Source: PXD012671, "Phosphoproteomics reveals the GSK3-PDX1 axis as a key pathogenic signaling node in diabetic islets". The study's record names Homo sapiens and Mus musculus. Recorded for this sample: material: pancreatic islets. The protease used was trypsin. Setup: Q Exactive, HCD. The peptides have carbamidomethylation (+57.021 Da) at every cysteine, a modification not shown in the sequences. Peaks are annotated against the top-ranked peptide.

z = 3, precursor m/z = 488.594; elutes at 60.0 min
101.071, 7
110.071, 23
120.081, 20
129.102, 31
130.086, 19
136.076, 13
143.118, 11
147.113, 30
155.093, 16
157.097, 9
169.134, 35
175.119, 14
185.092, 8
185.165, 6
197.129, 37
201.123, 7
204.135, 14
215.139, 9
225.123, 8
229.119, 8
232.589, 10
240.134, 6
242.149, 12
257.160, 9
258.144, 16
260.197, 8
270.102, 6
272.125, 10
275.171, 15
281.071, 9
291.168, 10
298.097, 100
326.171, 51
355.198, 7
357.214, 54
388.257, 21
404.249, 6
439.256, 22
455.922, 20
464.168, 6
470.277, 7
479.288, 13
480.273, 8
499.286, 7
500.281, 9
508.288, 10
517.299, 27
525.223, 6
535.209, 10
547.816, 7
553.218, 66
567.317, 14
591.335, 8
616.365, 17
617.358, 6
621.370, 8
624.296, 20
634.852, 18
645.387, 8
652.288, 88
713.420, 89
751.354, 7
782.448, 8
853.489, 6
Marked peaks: 298.097 = b2 | 713.420 = y6 | 652.288 = b6 | 553.218 = b5 | 357.214 = y6++ | 326.171 = internal PVE | 197.129 = internal VP | 169.134 = internal VP-CO | 129.102 = y1-H2O | 147.113 = y1 | 517.299 = y4 | 110.071 = immonium H | 439.256 = internal PVEL | 388.257 = y3 | 624.296 = a6 | 130.086 = y1-NH3 | 616.365 = y5 | 258.144 = y2-NH3 | 275.171 = y2 | 567.317 = internal PVELQ | 242.149 = internal LQ | 535.209 = b5-H2O | 232.589 = b4-H2O++ | 257.160 = y2-H2O | 157.097 = internal PS-CO | 229.119 = internal VE | 185.092 = internal PS | 499.286 = y4-H2O | 201.123 = internal VE-CO | 101.071 = immonium Q | 751.354 = b7 | 355.198 = internal PSAV | 270.102 = a2 | 464.168 = b4-H2O | 525.223 = a5
Best candidate: HCPSAVVPVELQK
Confidence: firm, 99%
PTMs: only the fixed ones; Calculated monoisotopic mass: 1462.7602 Da; Intensity explained: 75%; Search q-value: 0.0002; Precursor neutral mass: 1462.760 Da; Residues the ladder does not order: H1-C2, P3-A5